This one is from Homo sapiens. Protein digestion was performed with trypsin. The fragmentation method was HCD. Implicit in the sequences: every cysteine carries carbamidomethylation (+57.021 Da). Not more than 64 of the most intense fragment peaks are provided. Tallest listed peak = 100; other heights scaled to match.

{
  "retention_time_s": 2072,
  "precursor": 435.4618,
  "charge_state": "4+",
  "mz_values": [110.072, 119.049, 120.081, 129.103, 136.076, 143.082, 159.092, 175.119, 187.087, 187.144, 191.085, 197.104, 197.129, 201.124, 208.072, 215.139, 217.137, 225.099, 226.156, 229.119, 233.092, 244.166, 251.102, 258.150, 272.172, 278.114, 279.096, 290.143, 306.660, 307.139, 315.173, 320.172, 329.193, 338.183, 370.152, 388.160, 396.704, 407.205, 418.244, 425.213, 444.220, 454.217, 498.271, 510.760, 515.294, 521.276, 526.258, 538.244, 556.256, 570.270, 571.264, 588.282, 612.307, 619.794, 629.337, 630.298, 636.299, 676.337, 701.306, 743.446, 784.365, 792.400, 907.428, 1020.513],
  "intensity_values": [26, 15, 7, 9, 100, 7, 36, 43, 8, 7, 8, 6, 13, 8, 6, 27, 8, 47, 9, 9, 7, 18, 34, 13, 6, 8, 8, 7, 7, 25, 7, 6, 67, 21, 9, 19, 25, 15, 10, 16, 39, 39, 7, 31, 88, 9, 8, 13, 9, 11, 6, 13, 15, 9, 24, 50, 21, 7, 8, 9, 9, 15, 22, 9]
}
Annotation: 175.119 y1, 290.143 y2, 418.244 y3, 515.294 y4, 258.150 y4 2+, 629.337 y5, 315.173 y5 2+, 792.400 y6, 396.704 y6 2+, 907.428 y7, 454.217 y7 2+, 1020.513 y8, 510.760 y8 2+, 619.794 y10 2+, 676.337 y11 2+, 251.102 b2, 388.160 b3, 588.282 b5, 498.271 y4-NH3, 612.307 y5-NH3, 306.660 y5-NH3 2+, 233.092 b2-H2O, 370.152 b3-H2O, 570.270 b5-H2O, 701.306 b6-H2O, 197.104 int(SH-CO), 201.124 int(IS), 225.099 int(SH), 226.156 int(PK), 229.119 int(LD), 278.114 int(YN), 279.096 int(DY), 320.172 int(SHI-H2O), 338.183 int(SHI), 425.213 int(SHIS), 110.072 imm. H, 136.076 imm. Y
Candidate sequences: {"YSHISMLDYNPKDR": "99%"}
Elemental formula: C76H115N21O24S
Matched intensity: 62%
Backbone bonds with an ion: 12 of 13
Protein: Noelin (OLFM1, Q99784)
Species: Homo sapiens